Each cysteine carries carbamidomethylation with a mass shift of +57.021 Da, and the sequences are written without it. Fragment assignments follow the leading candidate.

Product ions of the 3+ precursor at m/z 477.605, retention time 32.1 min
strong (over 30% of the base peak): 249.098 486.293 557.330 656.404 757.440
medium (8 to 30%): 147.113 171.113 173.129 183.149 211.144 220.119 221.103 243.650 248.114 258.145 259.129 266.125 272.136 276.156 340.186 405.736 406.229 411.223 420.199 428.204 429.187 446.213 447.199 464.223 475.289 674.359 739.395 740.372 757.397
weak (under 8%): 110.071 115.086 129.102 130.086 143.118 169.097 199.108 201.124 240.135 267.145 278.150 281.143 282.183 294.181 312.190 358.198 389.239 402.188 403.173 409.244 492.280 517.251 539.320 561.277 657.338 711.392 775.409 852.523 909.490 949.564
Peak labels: 147.113 is y1, 276.156 is y2, 389.239 is y3, 486.293 is y4, 243.650 is y4^2, 557.330 is y5, 656.404 is y6, 757.440 is y7, 266.125 is b2, 464.223 is b4, 561.277 is b5, 281.143 is b5^2, 674.359 is b6, 775.409 is b7, 129.102 is y1-18, 130.086 is y1-17, 258.145 is y2-18, 259.129 is y2-17, 539.320 is y5-18, 852.523 is y8-18, 949.564 is y9-18, 475.289 is y9-18^2, 248.114 is b2-18, 249.098 is b2-17, 446.213 is b4-18, 447.199 is b4-17, 272.136 is b5-18^2, 657.338 is b6-17, 757.397 is b7-18, 143.118 is internal VA-28, 169.097 is internal AP, 171.113 is internal VA, 173.129 is internal TV-28, 183.149 is internal PL-28, 199.108 is internal PT, 201.124 is internal TV, 211.144 is internal PL, 282.183 is internal API, 294.181 is internal TPL-18, 312.190 is internal TPL, 340.186 is internal PIE, 409.244 is internal PTPL, 411.223 is internal APIE, 110.071 is imm(H)
Candidate peptides:
- QHPTPLTVAPIEK (prob. 99%)
Calculated monoisotopic mass: 1429.7929 Da
Bond coverage: 10 of 12
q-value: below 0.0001

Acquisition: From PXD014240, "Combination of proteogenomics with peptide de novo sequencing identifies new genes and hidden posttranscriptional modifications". The origin of the sample is Sordaria macrospora. The sample: strain: R19027 (wild type); genotype: wild type; genome: PRJNA391581; material: mycelium; time: 7 days; medium: BMM liquid medium; method: trypsin digestion, pH 8. Protein digestion was performed with trypsin.